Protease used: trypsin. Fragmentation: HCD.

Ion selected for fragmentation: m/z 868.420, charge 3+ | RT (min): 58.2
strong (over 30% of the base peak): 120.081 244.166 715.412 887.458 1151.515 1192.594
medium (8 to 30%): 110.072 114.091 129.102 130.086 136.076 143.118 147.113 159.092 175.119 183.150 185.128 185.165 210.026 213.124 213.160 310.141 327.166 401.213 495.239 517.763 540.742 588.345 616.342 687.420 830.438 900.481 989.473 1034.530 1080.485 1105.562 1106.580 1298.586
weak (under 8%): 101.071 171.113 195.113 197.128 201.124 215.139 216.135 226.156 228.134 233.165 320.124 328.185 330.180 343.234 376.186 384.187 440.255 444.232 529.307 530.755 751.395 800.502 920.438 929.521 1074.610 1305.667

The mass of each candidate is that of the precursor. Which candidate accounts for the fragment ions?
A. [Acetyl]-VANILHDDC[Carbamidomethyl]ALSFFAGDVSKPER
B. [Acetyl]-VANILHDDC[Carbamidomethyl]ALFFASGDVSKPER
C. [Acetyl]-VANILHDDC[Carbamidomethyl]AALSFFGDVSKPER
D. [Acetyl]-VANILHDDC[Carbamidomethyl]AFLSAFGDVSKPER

D, [Acetyl]-VANILHDDC[Carbamidomethyl]AFLSAFGDVSKPER. Matched b and y ions: 16 for A, 16 for B, 17 for C and 21 for D.

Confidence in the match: confident, 99%
Explained peaks: 120.081 [imm(F)], 1151.515 [b10], 887.458 [y8], 715.412 [y6], 1192.594 [y11], 327.166 [b3], 1034.530 [y9], 401.213 [y3], 175.119 [y1], 616.342 [y5], 1298.586 [b11], 1105.562 [y10], 830.438 [y7], 110.072 [imm(H)], 213.124 [b2], 1080.485 [b9], 310.141 [b3-NH3], 540.742 [b9^2], 185.128 [a2], 114.091 [a1], 517.763 [y9^2], 228.134 [int(NI)], 440.255 [b4], 195.113 [b2-H2O], 201.124 [int(LS)], 529.307 [y4], 920.438 [b8], 1305.667 [y12], 226.156 [int(KP)], 444.232 [y8^2], 216.135 [int(SK)], 320.124 [int(FGD)], 384.187 [y3-NH3]